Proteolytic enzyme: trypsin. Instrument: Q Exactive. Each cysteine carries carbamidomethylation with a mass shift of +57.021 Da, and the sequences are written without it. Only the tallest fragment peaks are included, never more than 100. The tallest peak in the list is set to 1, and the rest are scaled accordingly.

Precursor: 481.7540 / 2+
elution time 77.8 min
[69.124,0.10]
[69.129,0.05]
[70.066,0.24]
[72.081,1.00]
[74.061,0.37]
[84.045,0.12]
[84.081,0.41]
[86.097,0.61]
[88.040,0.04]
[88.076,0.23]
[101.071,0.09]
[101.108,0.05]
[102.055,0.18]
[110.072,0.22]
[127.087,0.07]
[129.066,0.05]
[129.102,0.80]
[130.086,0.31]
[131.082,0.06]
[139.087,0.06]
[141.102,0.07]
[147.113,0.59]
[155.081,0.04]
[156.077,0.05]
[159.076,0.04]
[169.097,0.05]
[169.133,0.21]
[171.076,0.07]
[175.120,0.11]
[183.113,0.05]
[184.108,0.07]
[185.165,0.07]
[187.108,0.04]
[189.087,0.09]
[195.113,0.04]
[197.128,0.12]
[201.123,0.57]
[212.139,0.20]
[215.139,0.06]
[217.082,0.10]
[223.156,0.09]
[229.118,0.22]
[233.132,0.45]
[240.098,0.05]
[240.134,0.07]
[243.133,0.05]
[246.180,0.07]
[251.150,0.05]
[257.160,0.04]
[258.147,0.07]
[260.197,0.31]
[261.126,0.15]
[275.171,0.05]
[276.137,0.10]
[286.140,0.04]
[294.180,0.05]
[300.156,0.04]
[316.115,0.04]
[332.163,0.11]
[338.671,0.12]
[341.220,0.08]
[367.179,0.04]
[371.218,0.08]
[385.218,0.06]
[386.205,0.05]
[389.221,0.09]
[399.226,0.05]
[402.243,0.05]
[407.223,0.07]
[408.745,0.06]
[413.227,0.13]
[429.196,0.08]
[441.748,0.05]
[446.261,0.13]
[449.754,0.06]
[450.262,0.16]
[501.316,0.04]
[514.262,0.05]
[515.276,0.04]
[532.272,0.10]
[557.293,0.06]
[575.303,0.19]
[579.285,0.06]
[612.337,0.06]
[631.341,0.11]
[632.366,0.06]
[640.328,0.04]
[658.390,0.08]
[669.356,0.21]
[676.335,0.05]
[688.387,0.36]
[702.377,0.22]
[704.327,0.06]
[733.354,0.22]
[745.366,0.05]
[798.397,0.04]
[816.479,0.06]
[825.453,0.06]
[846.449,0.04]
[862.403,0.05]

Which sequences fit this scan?
M(ox)LAVEQQK [confident]

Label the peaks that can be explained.
147.113 (y1); 275.171 (y2); 532.272 (y4); 631.341 (y5); 702.377 (y6); 261.126 (b2); 332.163 (b3); 129.102 (y1-18); 130.086 (y1-17); 257.160 (y2-18); 258.147 (y2-17); 385.218 (y3-18); 386.205 (y3-17); 514.262 (y4-18); 399.226 (y7-18^2+); 197.128 (b2-64); 233.132 (a2); 449.754 (prec-64^2+); 300.156 (internal-AVE); 72.081 (immonium V); 84.045 (immonium E-18); 84.081 (immonium K-17); 86.097 (immonium L/I); 101.071 (immonium Q); 101.108 (immonium K); 102.055 (immonium E)
Looks chimeric with: M(ox)KLEGELK (2+, m/z 482.26): 260.197 (y2); 276.137 (b2); 389.221 (b3); 446.261 (y4); 575.303 (y5); 688.387 (y6); 704.327 (b6); 816.479 (y7)